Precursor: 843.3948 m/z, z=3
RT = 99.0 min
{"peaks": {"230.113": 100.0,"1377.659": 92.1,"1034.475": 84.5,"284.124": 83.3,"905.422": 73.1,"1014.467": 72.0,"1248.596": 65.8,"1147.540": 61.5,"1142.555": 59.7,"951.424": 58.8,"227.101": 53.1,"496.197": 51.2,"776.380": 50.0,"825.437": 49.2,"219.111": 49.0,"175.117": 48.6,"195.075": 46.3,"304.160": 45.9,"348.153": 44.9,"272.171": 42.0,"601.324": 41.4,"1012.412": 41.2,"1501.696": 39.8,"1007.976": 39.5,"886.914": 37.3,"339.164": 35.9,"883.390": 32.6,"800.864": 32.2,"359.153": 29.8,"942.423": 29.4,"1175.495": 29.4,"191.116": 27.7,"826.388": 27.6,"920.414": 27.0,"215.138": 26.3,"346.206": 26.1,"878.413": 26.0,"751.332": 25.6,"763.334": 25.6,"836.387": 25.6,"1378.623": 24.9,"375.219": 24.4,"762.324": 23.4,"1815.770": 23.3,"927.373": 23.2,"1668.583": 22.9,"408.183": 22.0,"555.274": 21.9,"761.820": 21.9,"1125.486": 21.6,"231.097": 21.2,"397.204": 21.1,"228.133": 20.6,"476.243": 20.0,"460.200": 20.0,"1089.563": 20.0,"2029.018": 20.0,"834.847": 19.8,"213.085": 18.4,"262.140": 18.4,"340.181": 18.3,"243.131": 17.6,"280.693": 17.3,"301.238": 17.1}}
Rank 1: ETGPEIETAVDGESVHEIETTER - 0.99
PTMs: none
Elemental formula: C104H166N28O45
Mass error: +2.5 ppm
Bonds covered: 11 of 22
Precursor neutral mass: 2527.163 Da
Identified fragments:
284.124	int. GPE
1014.467	y8
951.424	y17++
496.197	b5-H2O
175.117	y1
304.160	y2
1501.696	y13
1007.976	y18++
886.914	y16++
800.864	y14++
942.423	y17-H2O++
826.388	b16++
878.413	y16-NH3++
751.332	y13++
836.387	y15++
231.097	b2
397.204	int. GPEI
213.085	b2-H2O
340.181	int. PEI

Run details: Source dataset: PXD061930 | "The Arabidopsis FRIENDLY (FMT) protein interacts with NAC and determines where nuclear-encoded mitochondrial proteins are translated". Taxon: Arabidopsis thaliana. Recorded for this sample: material: seedlings; time: 8 days growth, 6 h biotin labelling; medium: liquid medium; extract: streptavidin-purified biotinylated proteins, on-bead trypsin digest. The digestion used trypsin. Which instrument? Q Exactive Plus.